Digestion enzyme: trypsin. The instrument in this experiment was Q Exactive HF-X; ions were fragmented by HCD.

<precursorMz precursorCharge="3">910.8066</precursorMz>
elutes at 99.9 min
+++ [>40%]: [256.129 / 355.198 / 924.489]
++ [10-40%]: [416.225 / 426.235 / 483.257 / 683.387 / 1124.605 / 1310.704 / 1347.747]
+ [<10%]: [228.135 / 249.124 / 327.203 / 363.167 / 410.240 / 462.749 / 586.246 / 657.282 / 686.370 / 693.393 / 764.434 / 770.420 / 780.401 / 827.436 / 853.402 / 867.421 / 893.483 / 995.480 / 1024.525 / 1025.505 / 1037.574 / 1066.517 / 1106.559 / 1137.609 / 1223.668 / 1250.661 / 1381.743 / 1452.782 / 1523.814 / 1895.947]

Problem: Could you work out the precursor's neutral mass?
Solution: (m/z − 1.00728) × 3 = 2729.398 Da.

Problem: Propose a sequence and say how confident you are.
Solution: [+42.0106]-AAAVAGPLAAGGEEAAASVSLPGSPGLPGSR
Probability: 0.99

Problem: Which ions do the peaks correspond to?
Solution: 228.135 -> a3+, 256.129 -> b3+, 327.203 -> a4+, 355.198 -> b4+, 410.240 -> internal PLAAG, 416.225 -> y4+, 426.235 -> b5+, 462.749 -> y10++, 483.257 -> b6+, 683.387 -> y7+, 693.393 -> b8+, 764.434 -> b9+, 770.420 -> y8+, 827.436 -> y9+, 924.489 -> y10+, 1037.574 -> y11+, 1124.605 -> y12+, 1223.668 -> y13+, 1310.704 -> y14+, 1381.743 -> y15+, 1452.782 -> y16+, 1523.814 -> y17+, 1895.947 -> y21+

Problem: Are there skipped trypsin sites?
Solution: Zero.

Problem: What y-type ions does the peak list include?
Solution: y4, y7, y8, y9, y10, y11, y12, y13, y14, y15, y16, y17 and y21.

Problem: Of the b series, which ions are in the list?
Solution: b3, b4, b5, b6, b8 and b9.

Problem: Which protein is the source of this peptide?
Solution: Leucine-rich repeat and calponin homology domain-containing protein 4 (Lrch4, Q921G6), residues 2 to 32 (shared; other genes: 2).